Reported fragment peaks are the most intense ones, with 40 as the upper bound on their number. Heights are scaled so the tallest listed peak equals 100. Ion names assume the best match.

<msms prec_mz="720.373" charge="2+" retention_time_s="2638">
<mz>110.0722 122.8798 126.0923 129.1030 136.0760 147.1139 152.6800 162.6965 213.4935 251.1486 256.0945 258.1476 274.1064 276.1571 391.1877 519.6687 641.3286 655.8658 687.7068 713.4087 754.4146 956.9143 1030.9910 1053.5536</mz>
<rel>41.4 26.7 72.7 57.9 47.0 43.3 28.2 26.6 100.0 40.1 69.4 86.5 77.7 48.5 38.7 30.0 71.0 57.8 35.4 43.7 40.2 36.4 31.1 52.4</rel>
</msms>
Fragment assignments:
147.1139: y1
276.1571: y2
391.1877: y3
641.3286: y5
754.4146: y6
1053.5536: y8
274.1064: b3
129.1030: y1-H2O
258.1476: y2-H2O
256.0945: b3-H2O
110.0722: Imm-H
126.0923: Imm-K(ac)-NH3
Putative IDs:
1. ASDLEK(ac)IHLDEK (secure, 99%)
Backbone bonds with an ion: 7 of 11
Observed mass: 1438.731 Da
Termini: one end was not made by the enzyme
Stretches of unproven order: A1-D3, E5-K6, H8-L9

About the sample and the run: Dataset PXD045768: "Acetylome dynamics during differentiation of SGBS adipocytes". This sample is of Homo sapiens origin. Sample details: strain: SGBS; material: differentiating adipocytes (cells); treatment: adipogenic differentiation; extract: acetyl-lysine immunoaffinity enriched peptides. Digested with trypsin. These spectra were measured on Q Exactive HF.